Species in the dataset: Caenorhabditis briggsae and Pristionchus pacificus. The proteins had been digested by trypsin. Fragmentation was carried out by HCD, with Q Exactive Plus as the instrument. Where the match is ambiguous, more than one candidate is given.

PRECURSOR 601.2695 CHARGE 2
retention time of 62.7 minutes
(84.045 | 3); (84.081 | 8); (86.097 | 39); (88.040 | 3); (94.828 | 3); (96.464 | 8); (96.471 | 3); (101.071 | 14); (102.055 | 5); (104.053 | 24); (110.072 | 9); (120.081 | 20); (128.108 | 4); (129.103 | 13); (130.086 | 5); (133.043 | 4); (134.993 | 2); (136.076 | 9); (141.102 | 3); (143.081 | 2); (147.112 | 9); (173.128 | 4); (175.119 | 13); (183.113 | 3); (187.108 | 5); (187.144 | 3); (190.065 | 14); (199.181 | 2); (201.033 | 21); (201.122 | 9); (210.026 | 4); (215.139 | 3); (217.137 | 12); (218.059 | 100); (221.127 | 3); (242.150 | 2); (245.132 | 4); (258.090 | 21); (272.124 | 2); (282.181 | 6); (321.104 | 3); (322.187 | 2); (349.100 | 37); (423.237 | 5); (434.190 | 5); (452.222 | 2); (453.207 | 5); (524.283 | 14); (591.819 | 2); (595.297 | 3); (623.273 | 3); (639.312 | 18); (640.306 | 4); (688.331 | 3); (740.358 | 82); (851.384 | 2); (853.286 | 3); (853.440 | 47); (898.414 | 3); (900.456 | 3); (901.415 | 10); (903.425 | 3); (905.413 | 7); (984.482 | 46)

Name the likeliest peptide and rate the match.
GC[Carbamidomethyl]MITDTTFR
Certainty: confident, 99%
Other contenders: -

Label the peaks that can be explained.
immonium L/I at 86.097, immonium D at 88.040, immonium M at 104.053, immonium F at 120.081, immonium C(cam) at 133.043, y1 at 175.119, int(IT-CO) at 187.144, a2 at 190.065, int(IT) at 215.139, int(MI-CO) at 217.137, b2 at 218.059, int(MI) at 245.132, a3 at 321.104, y2 at 322.187, b3 at 349.100, y3 at 423.237, y4 at 524.283, y5 at 639.312, y6 at 740.358, y7 at 853.440, y8 at 984.482

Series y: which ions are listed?
y1, y2, y3, y4, y5, y6, y7 and y8.

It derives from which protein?
pyruvate carboxylase (L5515_007763, A0AAE9F443, Caenorhabditis briggsae), residues 638 to 647 (shared; other genes: 3).

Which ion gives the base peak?
m/z 218.059: b2, the first 2 residues (GC), charge 1+.